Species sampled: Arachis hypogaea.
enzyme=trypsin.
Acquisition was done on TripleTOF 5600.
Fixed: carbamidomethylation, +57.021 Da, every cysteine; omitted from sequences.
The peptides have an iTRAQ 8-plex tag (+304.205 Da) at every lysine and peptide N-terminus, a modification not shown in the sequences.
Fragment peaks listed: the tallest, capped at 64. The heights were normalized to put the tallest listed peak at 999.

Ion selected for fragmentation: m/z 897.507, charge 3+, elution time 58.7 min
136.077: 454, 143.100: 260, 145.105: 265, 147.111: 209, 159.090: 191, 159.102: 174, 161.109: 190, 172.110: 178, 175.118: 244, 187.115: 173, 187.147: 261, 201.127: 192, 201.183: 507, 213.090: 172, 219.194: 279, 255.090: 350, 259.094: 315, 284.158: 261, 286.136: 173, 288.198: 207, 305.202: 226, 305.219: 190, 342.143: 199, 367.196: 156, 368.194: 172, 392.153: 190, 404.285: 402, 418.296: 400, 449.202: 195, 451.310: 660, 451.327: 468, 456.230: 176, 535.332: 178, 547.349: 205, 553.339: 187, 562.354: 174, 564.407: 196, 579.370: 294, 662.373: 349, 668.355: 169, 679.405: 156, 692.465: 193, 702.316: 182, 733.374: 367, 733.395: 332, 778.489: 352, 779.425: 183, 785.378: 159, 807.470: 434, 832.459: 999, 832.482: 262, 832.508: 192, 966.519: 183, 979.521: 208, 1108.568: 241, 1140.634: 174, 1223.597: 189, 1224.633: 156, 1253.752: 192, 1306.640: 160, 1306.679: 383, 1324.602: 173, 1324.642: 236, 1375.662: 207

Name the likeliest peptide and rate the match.
LEDAVFEDTIIGYIDLQK (confidence 0.99)

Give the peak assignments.
451.31 -> y1 | 579.37 -> y2 | 692.47 -> y3 | 807.47 -> y4 | 1140.63 -> y7 | 1253.75 -> y8 | 418.30 -> b1 | 547.35 -> b2 | 662.37 -> b3 | 733.40 -> b4 | 832.48 -> b5 | 979.52 -> b6 | 1108.57 -> b7 | 1223.60 -> b8 | 1324.64 -> b9 | 562.35 -> y2-NH3 | 1306.64 -> b9-H2O | 286.14 -> internal DAV | 449.20 -> internal GYID | 136.08 -> immonium Y

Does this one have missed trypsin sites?
Zero.